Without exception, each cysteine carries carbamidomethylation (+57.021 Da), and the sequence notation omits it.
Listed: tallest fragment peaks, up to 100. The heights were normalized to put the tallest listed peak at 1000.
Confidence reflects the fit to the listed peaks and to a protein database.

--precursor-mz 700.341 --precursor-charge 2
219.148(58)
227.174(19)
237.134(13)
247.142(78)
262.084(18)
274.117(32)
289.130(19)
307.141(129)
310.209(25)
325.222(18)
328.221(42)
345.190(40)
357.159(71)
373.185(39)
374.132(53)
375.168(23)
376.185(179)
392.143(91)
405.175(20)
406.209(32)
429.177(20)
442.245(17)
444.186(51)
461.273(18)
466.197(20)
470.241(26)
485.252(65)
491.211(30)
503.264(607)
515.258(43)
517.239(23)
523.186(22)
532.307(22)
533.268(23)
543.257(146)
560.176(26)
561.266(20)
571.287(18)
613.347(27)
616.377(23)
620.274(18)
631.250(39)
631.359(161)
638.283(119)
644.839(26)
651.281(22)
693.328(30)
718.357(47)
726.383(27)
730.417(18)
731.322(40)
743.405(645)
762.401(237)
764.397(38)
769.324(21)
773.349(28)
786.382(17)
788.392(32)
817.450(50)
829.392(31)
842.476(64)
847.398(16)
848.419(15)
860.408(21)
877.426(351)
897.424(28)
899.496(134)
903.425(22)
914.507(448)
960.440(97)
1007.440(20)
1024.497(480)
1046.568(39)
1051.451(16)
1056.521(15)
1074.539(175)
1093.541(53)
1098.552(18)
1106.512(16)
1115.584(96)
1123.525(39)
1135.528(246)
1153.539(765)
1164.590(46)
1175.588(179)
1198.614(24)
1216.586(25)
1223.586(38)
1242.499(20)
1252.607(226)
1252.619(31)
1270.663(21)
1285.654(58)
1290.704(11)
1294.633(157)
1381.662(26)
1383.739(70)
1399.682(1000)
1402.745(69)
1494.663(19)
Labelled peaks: 307.141 = y2 +CK, 406.209 = y3 +V, 503.264 = y4 +P, 631.359 = y5 +K, 762.401 = y6 +M, 877.426 = y7 +D, 1024.497 = y8 +F, 1153.539 = y9 +E, 1252.607 = y10 +V, 247.142 = b2 +FV, 376.185 = b3 +E, 638.283 = b5 +FD, 769.324 = b6 +M, 897.424 = b7 +K, 1093.541 = b9 +PV, 485.252 = y4-H2O, 860.408 = y7-NH3, 1135.528 = y9-H2O, 620.274 = b5-H2O, 219.148 = a2, 1399.682 = p, 325.222 = int KPV, 357.159 = int PVC, 374.132 = int EFD-H2O, 375.168 = int DMK, 392.143 = int EFD, 491.211 = int VEFD, 523.186 = int EFDM
Proposed peptide: FVEFDMKPVCK (near certain, 99%)
Molecular formula: C64H98N14O17S2
Residues the ladder does not order: C10-K11

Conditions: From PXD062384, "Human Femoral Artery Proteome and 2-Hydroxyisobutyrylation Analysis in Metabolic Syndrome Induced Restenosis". Sample source (organism): Homo sapiens. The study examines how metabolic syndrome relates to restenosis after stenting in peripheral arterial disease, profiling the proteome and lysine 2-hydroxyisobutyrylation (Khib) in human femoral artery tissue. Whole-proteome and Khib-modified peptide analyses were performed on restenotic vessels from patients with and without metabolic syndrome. Proteins were proteolysed with trypsin. Instrument: timsTOF Pro. Note that fragments of known charge are reported as if singly charged.